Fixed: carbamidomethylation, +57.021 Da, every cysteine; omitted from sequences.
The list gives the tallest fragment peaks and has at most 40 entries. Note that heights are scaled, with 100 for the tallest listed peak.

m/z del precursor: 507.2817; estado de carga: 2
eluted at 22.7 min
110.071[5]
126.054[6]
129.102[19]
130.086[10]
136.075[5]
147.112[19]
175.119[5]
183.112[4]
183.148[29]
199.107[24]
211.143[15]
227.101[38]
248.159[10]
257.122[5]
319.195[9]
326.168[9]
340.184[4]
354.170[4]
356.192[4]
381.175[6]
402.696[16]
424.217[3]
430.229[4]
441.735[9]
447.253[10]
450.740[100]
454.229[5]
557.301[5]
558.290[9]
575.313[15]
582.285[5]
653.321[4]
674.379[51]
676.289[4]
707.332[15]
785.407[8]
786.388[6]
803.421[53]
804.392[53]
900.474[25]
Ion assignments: y1 +K at 147.112 | y2 +T at 248.159 | y3 +A at 319.195 | y4 +Q at 447.253 | y5 +Q at 575.313 | y6 +V at 674.379 | y7 +E at 803.421 | y8 +P at 900.474 | y8 2+ at 450.740 | b2 +LP at 211.143 | b3 +E at 340.184 | y1-H2O at 129.102 | y1-NH3 at 130.086 | y4-NH3 at 430.229 | y5-H2O at 557.301 | y5-NH3 at 558.290 | y7-H2O at 785.407 | y7-NH3 at 786.388 | y8-H2O 2+ at 441.735 | a2 at 183.148 | int PE-CO at 199.107 | int PE at 227.101 | int QQ at 257.122 | int PEV at 326.168 | int VQQ at 356.192 | int PEVQ at 454.229 | int PEVQQ at 582.285 | int PEVQQA at 653.321
Best candidate: LPEVQQATK
Reliability: near certain
Mods: none; Precursor error: -6.4 ppm; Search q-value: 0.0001; Taxon: Homo sapiens; Measured neutral mass: 1012.549 Da

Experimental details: Sampled organism(s): Homo sapiens. Recorded for this sample: strain: A549; material: cell lysate immunoprecipitate; genotype: FGFR3 overexpression; extract: anti-FLAG immunoprecipitation. Digestion was done with trypsin. Which instrument and fragmentation? Orbitrap Exploris 480 and HCD.